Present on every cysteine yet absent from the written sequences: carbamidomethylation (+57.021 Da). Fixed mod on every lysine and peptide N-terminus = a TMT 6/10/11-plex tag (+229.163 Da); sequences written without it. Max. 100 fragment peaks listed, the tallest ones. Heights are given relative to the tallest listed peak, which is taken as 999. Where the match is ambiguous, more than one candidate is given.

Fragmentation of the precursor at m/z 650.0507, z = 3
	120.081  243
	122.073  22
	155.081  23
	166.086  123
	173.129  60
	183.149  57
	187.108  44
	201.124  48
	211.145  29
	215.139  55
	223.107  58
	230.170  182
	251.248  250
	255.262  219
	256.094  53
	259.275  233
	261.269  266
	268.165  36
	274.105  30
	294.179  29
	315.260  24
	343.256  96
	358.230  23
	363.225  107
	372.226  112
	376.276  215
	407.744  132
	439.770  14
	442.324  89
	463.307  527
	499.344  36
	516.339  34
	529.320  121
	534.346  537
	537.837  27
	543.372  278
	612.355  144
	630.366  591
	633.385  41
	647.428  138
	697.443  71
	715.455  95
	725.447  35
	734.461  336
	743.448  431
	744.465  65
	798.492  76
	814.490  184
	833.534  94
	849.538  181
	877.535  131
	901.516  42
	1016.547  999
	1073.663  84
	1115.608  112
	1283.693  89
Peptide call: GLETIASDVVSLASK (high)
Modifications: only the fixed ones
Elemental formula: C80[13C]8H152N18[15N]2O28
Calculated monoisotopic mass: 1947.1294 Da
Precursor mass error: +0.4 ppm
Bonds covered: 12 of 14
Neutral mass: 1947.130 Da
Order not fixed by the main ion series: G1-E3
Annotated peaks:
173.129,int(SL-CO)
187.108,int(VS)
201.124,int(SL)
215.139,int(TI)
230.170,whole tag
256.094,int(ASD-H2O)
274.105,int(ASD)
376.276,y1
463.307,y2
516.339,y3-H2O
529.320,b3
534.346,y3
612.355,b4-H2O
630.366,b4
647.428,y4
715.455,a5
725.447,b5-H2O
734.461,y5
743.448,b5
814.490,b6
833.534,y6
901.516,b7
1016.547,b8
1115.608,b9
1283.693,b11-H2O

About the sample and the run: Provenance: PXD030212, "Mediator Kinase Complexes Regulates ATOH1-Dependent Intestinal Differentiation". Biological source: Mus musculus. Recorded for this sample: material: small intestinal organoids. Proteolysis was carried out with trypsin. MS/MS acquired on Orbitrap Exploris 480.